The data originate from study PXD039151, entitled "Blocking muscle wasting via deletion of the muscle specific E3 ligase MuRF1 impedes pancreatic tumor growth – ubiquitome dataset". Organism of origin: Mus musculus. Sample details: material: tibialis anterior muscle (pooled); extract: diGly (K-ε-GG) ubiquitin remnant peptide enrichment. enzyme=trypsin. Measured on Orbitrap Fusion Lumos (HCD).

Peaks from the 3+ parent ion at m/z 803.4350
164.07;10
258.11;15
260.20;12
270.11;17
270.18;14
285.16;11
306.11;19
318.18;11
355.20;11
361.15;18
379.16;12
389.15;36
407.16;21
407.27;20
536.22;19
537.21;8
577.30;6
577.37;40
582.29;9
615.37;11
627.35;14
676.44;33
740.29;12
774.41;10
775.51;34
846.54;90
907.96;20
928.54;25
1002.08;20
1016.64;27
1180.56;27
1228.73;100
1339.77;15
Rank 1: [Formyl]-YNTFGEALKQPDGIAVVGIFLK
Confidence in the match: 90%
Elemental formula: C113H174N26O32
Monoisotopic mass: 2407.2787 Da
Error: +1.8 ppm
Share of listed intensity explained: 81%
Backbone bonds with an ion: 11 of 21
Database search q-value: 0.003
Protein: Carbonic anhydrase 3 (Ca3, P16015)
Organism: Mus musculus
Order not fixed by the main ion series: Y1-N2, F4-E6, A7-Q10, P11-D12, G13-I14, G18-I19, L21-K22
Peak identities:
164.07,a1
258.11,int. GEA
260.20,y2
270.11,int. PDG
270.18,int. AVV
306.11,b2
318.18,int. GIF
379.16,a3
389.15,b3-H2O
407.16,b3
407.27,y3
536.22,b4-H2O
577.37,y5
676.44,y6
740.29,b6
775.51,y7
846.54,y8
907.96,b17-NH3^2
1016.64,y10
1180.56,b10
1228.73,y12
1339.77,y13-NH3